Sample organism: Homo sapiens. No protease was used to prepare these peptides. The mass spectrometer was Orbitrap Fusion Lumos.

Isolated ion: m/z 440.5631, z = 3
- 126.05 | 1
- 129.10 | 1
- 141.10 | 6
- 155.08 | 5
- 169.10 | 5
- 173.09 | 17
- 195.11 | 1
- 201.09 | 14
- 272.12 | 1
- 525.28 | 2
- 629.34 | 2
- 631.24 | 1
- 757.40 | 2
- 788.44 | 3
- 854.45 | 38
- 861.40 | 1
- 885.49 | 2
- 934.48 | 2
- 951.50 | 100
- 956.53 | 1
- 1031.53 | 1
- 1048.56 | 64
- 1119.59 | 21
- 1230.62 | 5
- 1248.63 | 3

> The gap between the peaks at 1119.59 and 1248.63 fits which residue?
The peaks are 129.04 apart, matching glutamate (E) with residue mass 129.04.

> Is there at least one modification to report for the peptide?
Modifications to report: none.

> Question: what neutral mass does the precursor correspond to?
That works out to 1318.667 Da: (m/z − 1.00728) × 3.

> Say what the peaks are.
  629.34 y(4)+
  757.40 y(5)+ +Q
  854.45 y(6)+ +P
  951.50 y(7)+ +P
  1048.56 y(8)+ +P
  1119.59 y(9)+ +A
  1248.63 y(10)+ +E
  201.09 b(2)+ +AE
  272.12 b(3)+ +A
  934.48 y(7)-NH3+
  1031.53 y(8)-NH3+
  1230.62 y(10)-H2O+
  173.09 a(2)+
  141.10 AP-CO internal
  169.10 AP internal
  195.11 PP internal

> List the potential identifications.
AEAPPPQKRYY
Confidence: 99%

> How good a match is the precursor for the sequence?
The calculated m/z comes out at 440.5629, for an error of +0.4 ppm.

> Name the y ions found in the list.
y4, y5, y6, y7, y8, y9 and y10.

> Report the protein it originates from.
tRNA (guanine-N(7)-)-methyltransferase (METTL1, Q9UBP6), residues 11 to 21.